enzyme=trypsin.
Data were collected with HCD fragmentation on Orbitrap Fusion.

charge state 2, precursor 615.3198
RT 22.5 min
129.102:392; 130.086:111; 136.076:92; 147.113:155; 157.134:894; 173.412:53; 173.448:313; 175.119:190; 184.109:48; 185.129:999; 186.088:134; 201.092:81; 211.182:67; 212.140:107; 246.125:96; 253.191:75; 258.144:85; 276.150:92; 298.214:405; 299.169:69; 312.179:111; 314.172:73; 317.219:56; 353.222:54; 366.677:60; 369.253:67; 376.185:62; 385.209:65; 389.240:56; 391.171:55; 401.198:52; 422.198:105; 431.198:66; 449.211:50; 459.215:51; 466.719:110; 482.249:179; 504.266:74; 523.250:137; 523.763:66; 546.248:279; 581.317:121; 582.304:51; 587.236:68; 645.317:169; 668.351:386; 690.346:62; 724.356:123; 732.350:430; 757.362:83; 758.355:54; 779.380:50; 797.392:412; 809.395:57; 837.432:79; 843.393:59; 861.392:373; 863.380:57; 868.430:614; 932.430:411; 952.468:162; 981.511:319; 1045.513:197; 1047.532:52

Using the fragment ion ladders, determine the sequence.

Precursor m/z 615.3198, charge 2+, neutral mass 1228.625 Da.

y series, reading in from the C-terminus, initial value water plus a proton (19.018):
y1 175.119: +156.101 = R
y2 312.179: +137.060 = H
y3 459.215: +147.036 = M(+15.99)
y4 546.248: +87.033 = S
y5 645.317: +99.069 = V
y6 732.350: +87.033 = S
y7 861.392: +129.042 = E
y8 932.430: +71.038 = A
y9 1045.513: +113.083 = L/I
Last y -> MH+ (whole peptide): 184.12 = a gap that may be A + L/I (this step gives no order)

Take a proton (1.007) as the start and read the b series from the N-terminus:
b2 185.129: +184.122 = a gap that may be A + L/I (this step gives no order)
b3 298.214: +113.085 = L/I
b4 369.253: +71.039 = A

Together the steps give [gap 184.122]LAESVSM[Oxidation]HR, with each open stretch written as its mass. L is written for L/I.

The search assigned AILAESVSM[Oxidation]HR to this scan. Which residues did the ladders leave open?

The gap of 184.122 is AI, calculated 184.121.
Total: 1228.623 Da calculated, 1228.625 Da from the precursor.

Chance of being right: 99%
Peak identities:
ion	m/z
a2	157.134
y1	175.119
b2	185.129
b3	298.214
y2	312.179
LAE internal	314.172
y6 2+	366.677
b4	369.253
y7-H2O 2+	422.198
y7 2+	431.198
y3	459.215
y8 2+	466.719
y4-CH4SO	482.249
y4	546.248
y5-CH4SO	581.317
y5	645.317
y6-CH4SO	668.351
y6	732.350
y7-CH4SO	797.392
y7	861.392
y8-CH4SO	868.430
y8	932.430
y9-CH4SO	981.511
y9	1045.513
Likely also present: M[Oxidation]KDLGYDLEK [z=2] - y1 147.113, y3 389.240, y4 504.266, y6 724.356, y8 952.468